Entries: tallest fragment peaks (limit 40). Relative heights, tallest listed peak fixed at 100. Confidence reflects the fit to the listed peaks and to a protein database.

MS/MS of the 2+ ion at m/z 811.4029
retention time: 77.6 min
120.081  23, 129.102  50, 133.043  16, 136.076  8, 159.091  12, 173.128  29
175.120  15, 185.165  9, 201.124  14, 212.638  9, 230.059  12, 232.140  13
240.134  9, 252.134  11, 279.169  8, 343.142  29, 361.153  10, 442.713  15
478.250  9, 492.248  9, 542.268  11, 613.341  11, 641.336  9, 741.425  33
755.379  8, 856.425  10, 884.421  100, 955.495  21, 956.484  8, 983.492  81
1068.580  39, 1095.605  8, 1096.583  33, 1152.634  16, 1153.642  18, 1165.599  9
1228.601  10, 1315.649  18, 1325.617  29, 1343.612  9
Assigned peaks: b9 at 884.421, b10 at 983.492, a11 at 1068.580, b11 at 1096.583, int IC[+57.0215]S-H2O at 343.142, int SI-CO at 173.128, b13-H2O at 1325.617, immonium F at 120.081, a10 at 955.495, immonium C(cam) at 133.043, b9(2+) at 442.713, int SI at 201.124, b5 at 542.268, a6 at 613.341, a9 at 856.425, int IC[+57.0215]S at 361.153, b6 at 641.336, b10(2+) at 492.248, b8 at 755.379, y2 at 279.169
Candidate peptides:
1) AREANVGGEVIC[+57.0215]SIF [99%]
Elemental formula: C69H112N20O23S
Theoretical neutral mass: 1620.7930 Da
Mass error: -1.1 ppm
Intensity explained: 64%
Bonds covered: 7 of 14
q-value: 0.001
Protein match: Small ribosomal subunit protein uS8 (rpsH, N0BDH1)
Protein positions: 118-132
Measured neutral mass: 1620.791 Da
Residues whose order the peaks leave open: A1-N5, C12-S13, I14-F15

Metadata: This sample is of Hyphomicrobium sp. MC8b origin. Conditions of this sample: strain: MC8b; material: cells; medium: mineral minimal medium; time: exponential phase; genome: PRJEB40967. For digestion, trypsin was used. Spectra from Q Exactive HF.